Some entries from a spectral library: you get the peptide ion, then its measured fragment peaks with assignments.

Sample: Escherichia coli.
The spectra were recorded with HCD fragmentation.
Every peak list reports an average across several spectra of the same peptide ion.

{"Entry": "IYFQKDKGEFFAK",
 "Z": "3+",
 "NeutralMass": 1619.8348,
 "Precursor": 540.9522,
 "msms": [[90.095, 17], [91.054, 8], [92.563, 2], [92.565, 2], [101.071, 9, "Imm-Q"], [102.055, 6, "Imm-E"], [103.054, 6], [104.053, 6], [110.071, 25], [114.091, 1], [115.087, 1], [119.049, 6], [120.076, 3], [120.081, 100, "Imm-F"], [127.087, 3], [129.066, 1], [129.102, 65, "y1-H2O"], [129.107, 3], [130.086, 25, "y1-NH3"], [133.042, 2], [136.076, 91, "Imm-Y"], [137.103, 2], [137.116, 9], [139.086, 2], [141.065, 1], [141.102, 2], [143.118, 5], [147.113, 21, "y1"], [155.081, 2], [155.118, 2], [155.127, 2], [157.133, 2], [158.092, 2], [159.076, 2], [165.102, 14], [167.092, 10], [169.096, 2], [169.133, 2], [171.076, 2], [171.113, 6], [173.128, 2], [175.119, 6], [183.113, 3, "y3++"], [183.149, 2], [185.092, 2], [185.127, 7], [185.164, 1], [186.123, 1, "internal KG"], [187.144, 1], [191.117, 2], [195.076, 2], [197.128, 2], [199.107, 3], [200.139, 5, "y2-H2O"], [201.124, 1, "y2-NH3"], [215.138, 2], [218.149, 13, "y2"], [219.149, 2, "y2 M+1"], [226.118, 5], [227.102, 3], [234.144, 2], [239.150, 7], [240.134, 8], [242.080, 2], [249.159, 23, "a2"], [258.108, 2], [259.107, 2], [267.148, 5, "internal FF-CO"], [276.133, 9, "internal FQ"], [277.154, 4, "b2"], [283.143, 17, "internal YF-CO"], [295.143, 2, "internal FF"], [311.138, 2, "internal YF"], [315.165, 1, "internal KGE"], [328.148, 1], [334.139, 5, "internal GEF"], [346.209, 1], [355.160, 2], [365.218, 6, "y3"], [372.223, 3, "internal KDK"], [420.224, 2], [435.315, 1], [477.841, 1], [512.288, 4, "y4"], [519.255, 5, "internal FQKD"], [555.357, 2], [583.353, 2], [590.805, 2, "y10-NH3++"], [638.421, 1], [642.330, 2], [698.347, 7, "y6"], [738.306, 2], [753.460, 2], [816.384, 2], [824.428, 2], [826.442, 5, "y7"], [941.466, 5, "y8"], [1069.559, 5, "y9"], [1126.550, 2], [1525.146, 2]]}
Posterior probability: 0.99

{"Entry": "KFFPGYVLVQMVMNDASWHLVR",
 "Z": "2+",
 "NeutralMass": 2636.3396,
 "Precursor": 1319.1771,
 "msms": [[209.105, 15], [226.121, 14], [231.151, 15], [244.131, 44], [274.190, 10, "y2"], [312.157, 5], [318.148, 22, "internal PGY"], [355.162, 6], [356.220, 10], [372.169, 24], [387.275, 10, "y3"], [389.221, 12], [395.248, 6, "a3"], [405.232, 17, "b3-H2O"], [417.217, 30, "internal PGYV"], [423.242, 26, "b3"], [425.242, 21], [440.254, 23], [455.290, 6], [471.240, 14], [502.303, 7], [524.343, 17], [530.302, 27, "internal PGYVL"], [553.340, 17], [564.286, 9], [577.316, 6, "b5"], [584.323, 16], [621.367, 41], [629.371, 19, "internal PGYVLV"], [677.368, 7], [680.399, 7], [710.417, 9, "y5"], [712.383, 8, "a6"], [715.366, 8], [740.383, 21, "b6"], [757.429, 9], [766.443, 16], [776.440, 9], [779.463, 5], [797.446, 13, "y6"], [811.457, 11, "a7"], [829.406, 7], [839.451, 36, "b7"], [864.490, 76], [868.484, 49, "y7"], [879.529, 22], [880.517, 6], [888.474, 7], [895.459, 10], [924.531, 5, "a8"], [928.477, 10], [952.537, 25, "b8"], [976.575, 5], [983.512, 14, "y8"], [987.534, 7], [1010.490, 8], [1023.602, 7, "a9"], [1051.603, 31, "b9"], [1058.521, 6], [1059.528, 7], [1075.653, 21], [1097.558, 28, "y9"], [1099.561, 9, "y19-NH3++"], [1108.072, 60, "y19++"], [1124.574, 8], [1126.571, 6], [1128.563, 14], [1172.619, 8], [1179.666, 14, "b10"], [1181.608, 25, "y20++"], [1228.599, 58, "y10"], [1310.187, 10, "prec-H2O++"], [1310.682, 41], [1327.668, 46, "y11"], [1352.680, 8], [1353.697, 12], [1409.774, 13, "b12"], [1458.711, 55, "y12"], [1540.804, 6, "b13"], [1568.748, 8, "y13-H2O"], [1569.749, 22, "y13-NH3"], [1576.804, 19], [1577.798, 25], [1586.770, 100, "y13"], [1647.840, 8], [1648.830, 10], [1650.827, 5], [1659.870, 7], [1685.838, 76, "y14"], [1769.890, 11, "b15"], [1776.864, 7], [1777.875, 11], [1798.930, 85, "y15"], [1799.909, 44, "y15 M+1"], [1897.999, 41, "y16"], [1898.969, 18], [1990.988, 7], [2061.073, 9, "y17"], [2118.073, 13, "y18"], [2215.126, 57, "y19"]]}
Posterior probability: 0.99